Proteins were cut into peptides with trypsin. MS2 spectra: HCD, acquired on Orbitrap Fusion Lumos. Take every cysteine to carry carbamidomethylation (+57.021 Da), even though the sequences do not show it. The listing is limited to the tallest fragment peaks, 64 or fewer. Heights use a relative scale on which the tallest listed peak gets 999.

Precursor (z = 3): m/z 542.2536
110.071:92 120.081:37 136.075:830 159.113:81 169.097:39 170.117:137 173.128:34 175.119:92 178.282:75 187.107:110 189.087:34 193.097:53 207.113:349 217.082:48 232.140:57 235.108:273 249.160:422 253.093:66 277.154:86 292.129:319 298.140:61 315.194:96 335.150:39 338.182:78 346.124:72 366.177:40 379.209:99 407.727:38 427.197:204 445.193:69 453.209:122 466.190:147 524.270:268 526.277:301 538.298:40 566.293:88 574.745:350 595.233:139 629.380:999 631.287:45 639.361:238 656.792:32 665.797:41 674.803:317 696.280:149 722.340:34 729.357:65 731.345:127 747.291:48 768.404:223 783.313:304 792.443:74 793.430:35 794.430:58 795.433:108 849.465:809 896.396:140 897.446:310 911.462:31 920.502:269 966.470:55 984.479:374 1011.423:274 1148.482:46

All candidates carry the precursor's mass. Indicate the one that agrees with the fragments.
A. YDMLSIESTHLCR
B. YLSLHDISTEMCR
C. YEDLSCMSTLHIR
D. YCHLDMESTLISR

Candidate B.

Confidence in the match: near certain
Fragment matches: 110.071 (Imm-H), 136.075 (Imm-Y), 175.119 (y1), 249.160 (a2), 277.154 (b2), 335.150 (y2), 338.182 (internal SLH), 366.177 (internal LHD), 453.209 (internal SLHD), 466.190 (y3), 574.745 (y9++), 595.233 (y4), 631.287 (y10++), 665.797 (y11-H2O++), 674.803 (y11++), 696.280 (y5), 722.340 (y12-H2O++), 729.357 (b6), 731.345 (y12++), 783.313 (y6), 896.396 (y7), 911.462 (b8-H2O), 1011.423 (y8), 1148.482 (y9)